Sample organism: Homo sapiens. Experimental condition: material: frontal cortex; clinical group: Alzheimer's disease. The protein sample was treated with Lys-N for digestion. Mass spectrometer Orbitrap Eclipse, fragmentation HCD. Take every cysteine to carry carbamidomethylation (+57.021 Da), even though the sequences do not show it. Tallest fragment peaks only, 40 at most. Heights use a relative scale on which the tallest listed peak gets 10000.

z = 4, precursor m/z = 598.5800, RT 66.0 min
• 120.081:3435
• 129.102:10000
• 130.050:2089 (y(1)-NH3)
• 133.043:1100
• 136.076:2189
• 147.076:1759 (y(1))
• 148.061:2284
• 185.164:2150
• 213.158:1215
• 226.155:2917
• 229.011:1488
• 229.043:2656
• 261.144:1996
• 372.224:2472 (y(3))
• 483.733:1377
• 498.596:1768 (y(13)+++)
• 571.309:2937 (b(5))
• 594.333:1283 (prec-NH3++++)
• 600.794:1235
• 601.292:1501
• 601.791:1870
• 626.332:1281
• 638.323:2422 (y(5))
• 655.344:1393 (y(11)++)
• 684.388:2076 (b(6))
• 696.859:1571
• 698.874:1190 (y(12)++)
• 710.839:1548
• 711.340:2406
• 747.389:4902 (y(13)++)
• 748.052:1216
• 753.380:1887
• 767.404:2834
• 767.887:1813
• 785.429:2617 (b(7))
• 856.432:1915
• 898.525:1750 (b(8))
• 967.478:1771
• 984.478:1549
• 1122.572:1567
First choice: KDLDVITIPSKDVVMVHEPKQ - 90%
Mods: none
Formula: C106H179N27O33S
Precursor mass error: +1.2 ppm
Share of listed intensity explained: 33%
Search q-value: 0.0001
Source protein: Kinesin-like protein KIF2A (KIF2A, O00139)
Residues: 241-261
Species: Homo sapiens